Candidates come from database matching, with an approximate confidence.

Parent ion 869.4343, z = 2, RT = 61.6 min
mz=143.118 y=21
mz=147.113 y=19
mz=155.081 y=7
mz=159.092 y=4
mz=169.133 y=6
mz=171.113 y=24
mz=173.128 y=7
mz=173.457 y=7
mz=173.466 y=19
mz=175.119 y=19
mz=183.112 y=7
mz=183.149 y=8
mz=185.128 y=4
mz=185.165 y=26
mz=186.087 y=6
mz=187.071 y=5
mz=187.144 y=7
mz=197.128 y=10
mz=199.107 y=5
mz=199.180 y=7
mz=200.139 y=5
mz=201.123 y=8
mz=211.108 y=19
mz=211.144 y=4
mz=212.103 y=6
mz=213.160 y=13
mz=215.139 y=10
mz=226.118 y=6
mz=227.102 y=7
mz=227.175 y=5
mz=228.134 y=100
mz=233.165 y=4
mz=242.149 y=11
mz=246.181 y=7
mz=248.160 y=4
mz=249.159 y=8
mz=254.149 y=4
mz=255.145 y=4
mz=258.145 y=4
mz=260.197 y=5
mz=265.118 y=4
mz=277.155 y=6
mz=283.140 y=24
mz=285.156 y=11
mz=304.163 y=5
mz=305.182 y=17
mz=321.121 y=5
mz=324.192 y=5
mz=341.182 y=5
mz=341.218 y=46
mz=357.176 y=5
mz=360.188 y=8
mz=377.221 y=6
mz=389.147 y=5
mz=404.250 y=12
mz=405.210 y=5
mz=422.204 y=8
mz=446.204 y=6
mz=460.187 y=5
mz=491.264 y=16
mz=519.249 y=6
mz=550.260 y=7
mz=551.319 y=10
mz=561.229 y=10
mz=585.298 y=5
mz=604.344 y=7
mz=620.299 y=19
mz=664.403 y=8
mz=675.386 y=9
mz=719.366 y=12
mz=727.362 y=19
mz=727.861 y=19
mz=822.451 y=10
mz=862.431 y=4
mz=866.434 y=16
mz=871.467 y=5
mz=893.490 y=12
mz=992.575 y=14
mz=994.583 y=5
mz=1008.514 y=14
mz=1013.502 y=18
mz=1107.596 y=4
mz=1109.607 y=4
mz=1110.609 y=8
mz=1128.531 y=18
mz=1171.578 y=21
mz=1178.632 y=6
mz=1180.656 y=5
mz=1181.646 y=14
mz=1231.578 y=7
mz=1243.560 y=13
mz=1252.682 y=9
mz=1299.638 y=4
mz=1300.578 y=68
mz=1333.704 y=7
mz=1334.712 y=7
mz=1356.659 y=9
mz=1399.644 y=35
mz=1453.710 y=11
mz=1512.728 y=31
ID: LGNPGQYDAFAINMVK
Posterior probability: 0.99
PTMs: none | Elemental formula: C78H120N20O23S | Calculated mass: 1736.8556 Da | Cleavages seen: 14 of 15 | Residues the ladder does not order: L1-G2
Assignments: a2 143.118, y1 147.113, b2 171.113, y2 246.181, b3 285.156, y3 377.221, b5-NH3 422.204, y4 491.264, b6-NH3 550.260, y5 604.344, y6 675.386, y13^2 727.362, y13^2+i 727.861, y7 822.451, y8 893.490, y9 1008.514, y10 1171.578, y11 1299.638, y12 1356.659, y13 1453.710

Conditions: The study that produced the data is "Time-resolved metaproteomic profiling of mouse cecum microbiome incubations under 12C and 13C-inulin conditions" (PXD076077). Proteolysis: trypsin. Precursors were fragmented using HCD; instrument: Orbitrap Fusion.